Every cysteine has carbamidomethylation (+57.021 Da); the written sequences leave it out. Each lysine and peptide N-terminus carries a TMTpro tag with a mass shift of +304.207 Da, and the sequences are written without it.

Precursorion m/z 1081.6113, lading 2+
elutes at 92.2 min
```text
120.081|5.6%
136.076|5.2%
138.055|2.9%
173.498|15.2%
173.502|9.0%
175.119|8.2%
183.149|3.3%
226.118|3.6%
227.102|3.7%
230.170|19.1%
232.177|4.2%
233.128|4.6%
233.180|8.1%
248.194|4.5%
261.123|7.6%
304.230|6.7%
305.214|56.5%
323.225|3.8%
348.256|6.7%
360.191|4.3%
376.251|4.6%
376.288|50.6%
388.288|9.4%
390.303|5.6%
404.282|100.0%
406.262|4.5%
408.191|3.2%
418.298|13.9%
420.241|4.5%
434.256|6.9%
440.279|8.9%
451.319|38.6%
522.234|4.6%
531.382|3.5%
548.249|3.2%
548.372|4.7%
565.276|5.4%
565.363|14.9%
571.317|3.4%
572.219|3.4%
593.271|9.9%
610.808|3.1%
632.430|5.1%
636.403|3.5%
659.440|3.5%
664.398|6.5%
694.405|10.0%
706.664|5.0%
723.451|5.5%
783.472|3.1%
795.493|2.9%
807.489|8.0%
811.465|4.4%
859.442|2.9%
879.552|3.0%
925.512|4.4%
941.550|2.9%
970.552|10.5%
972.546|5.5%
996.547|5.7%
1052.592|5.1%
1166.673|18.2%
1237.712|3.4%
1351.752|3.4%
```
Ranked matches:
1. VPYFNAPVYLENK	0.99
Modifications: only the fixed ones | Chemical formula: C91[13C]14H158N18[15N]4O26 | Calculated monoisotopic mass: 2161.2069 Da | Share of listed intensity explained: 64% | Cleavages seen: 10 of 12 | Neutral mass: 2161.208 Da
Annotated peaks: immonium F at 120.081; immonium Y at 136.076; int(PY-CO) at 233.128; int(PY) at 261.123; whole tag at 305.214; int(PVY) at 360.191; a(1)+ at 376.288; b(1)+ at 404.282; int(PYF) at 408.191; y(1)+ at 451.319; int(PYFN) at 522.234; y(2)+ at 565.363; int(PYFNA) at 593.271; a(3)+ at 636.403; b(3)+ at 664.398; y(3)+ at 694.405; a(4)+ at 783.472; y(4)+ at 807.489; b(4)+ at 811.465; b(5)+ at 925.512; y(5)+ at 970.552; b(6)+ at 996.547; y(6)-NH3+ at 1052.592; y(7)+ at 1166.673; y(8)+ at 1237.712; y(9)+ at 1351.752

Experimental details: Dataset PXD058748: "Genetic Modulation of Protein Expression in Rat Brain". Sampled organism(s): Rattus norvegicus. Sample details: material: whole brain. Enzyme: trypsin. Peptides were fragmented with HCD and the spectra were recorded on Orbitrap Fusion.